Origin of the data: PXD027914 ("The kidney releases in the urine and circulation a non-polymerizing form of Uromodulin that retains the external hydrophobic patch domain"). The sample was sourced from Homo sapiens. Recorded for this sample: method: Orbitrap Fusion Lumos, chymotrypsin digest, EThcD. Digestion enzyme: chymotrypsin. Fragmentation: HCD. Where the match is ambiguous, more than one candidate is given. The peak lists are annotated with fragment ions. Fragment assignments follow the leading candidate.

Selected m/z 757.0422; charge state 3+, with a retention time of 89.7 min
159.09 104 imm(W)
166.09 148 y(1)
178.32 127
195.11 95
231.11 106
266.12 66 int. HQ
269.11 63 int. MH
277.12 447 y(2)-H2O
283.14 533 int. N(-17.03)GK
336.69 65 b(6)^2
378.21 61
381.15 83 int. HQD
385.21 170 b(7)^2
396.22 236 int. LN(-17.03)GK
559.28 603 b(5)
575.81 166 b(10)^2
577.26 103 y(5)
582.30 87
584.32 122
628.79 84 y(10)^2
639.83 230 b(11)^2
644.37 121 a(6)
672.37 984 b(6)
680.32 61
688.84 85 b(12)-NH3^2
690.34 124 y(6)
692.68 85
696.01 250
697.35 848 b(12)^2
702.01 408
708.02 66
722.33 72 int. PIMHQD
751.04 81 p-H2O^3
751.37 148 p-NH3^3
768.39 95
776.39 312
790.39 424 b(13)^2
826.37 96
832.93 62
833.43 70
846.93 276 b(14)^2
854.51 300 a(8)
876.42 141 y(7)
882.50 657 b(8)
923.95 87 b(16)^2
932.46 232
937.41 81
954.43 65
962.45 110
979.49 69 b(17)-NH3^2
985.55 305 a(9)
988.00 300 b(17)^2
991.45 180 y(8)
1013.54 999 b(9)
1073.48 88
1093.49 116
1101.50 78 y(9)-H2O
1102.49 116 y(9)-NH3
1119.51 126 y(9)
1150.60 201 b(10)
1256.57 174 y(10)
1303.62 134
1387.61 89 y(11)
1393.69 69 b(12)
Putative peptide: RSVSELPIMHQDWLN(-17.03)GKEF
Est. probability: 0.75
Observed mass: 2268.105 Da